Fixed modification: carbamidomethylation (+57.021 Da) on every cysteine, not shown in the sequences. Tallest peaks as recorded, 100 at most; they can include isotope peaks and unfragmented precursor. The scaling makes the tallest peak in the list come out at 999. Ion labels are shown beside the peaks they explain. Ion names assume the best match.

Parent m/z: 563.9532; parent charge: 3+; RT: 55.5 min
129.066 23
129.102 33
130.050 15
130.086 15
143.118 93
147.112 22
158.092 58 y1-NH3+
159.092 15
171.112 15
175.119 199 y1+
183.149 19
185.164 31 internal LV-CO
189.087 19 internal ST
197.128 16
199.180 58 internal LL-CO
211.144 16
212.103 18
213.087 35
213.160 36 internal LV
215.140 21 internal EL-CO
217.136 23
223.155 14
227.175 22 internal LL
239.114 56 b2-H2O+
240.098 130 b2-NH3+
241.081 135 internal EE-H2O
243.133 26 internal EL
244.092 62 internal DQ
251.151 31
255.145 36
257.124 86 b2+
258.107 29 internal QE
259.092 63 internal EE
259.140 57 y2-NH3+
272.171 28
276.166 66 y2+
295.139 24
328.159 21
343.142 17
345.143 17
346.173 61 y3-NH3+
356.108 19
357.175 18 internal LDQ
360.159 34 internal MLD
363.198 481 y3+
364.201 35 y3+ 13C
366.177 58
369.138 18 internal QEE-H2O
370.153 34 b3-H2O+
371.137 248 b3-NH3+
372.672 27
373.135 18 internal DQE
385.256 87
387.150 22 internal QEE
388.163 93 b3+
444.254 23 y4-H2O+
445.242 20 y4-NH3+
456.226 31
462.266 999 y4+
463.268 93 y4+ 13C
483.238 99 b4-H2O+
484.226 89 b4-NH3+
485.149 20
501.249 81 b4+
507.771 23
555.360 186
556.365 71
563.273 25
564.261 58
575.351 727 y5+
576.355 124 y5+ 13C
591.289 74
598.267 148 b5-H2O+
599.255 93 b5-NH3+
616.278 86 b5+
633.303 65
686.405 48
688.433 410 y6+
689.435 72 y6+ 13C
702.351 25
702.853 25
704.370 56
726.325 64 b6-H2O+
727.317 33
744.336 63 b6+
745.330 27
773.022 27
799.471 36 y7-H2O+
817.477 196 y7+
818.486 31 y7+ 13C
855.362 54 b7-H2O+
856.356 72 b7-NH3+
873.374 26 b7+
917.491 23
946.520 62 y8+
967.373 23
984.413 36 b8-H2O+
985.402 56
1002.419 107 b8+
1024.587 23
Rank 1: QQMLDQEELLVSTR
Confidence: confident
Monoisotopic mass: 1688.8403 Da | Intensity explained: 78% | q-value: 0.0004 | Protein match: Kinesin heavy chain isoform 5A (KIF5A, Q12840) | Precursor neutral mass: 1688.838 Da

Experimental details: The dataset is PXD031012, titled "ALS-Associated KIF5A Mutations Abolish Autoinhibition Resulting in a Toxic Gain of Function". Sample species: Homo sapiens. The study asks how ALS-linked KIF5A mutations causing exon 27 skipping alter the motor protein's function and interactions. V5-tagged wild-type KIF5A or the ALS mutant lacking exon 27 was expressed in a neuroblastoma cell line, immunoprecipitated, and its interacting proteins were identified by LC-MS/MS. Sample details: strain: SK-N-AS; material: cell lysate; genotype: V5-KIF5A wild type; treatment: anti-V5 immunoprecipitation; time: 24 h after transfection; extract: V5 immunoprecipitate eluate; method: nanoLC C18, positive mode, DDA, Q Exactive. Proteins were digested with trypsin.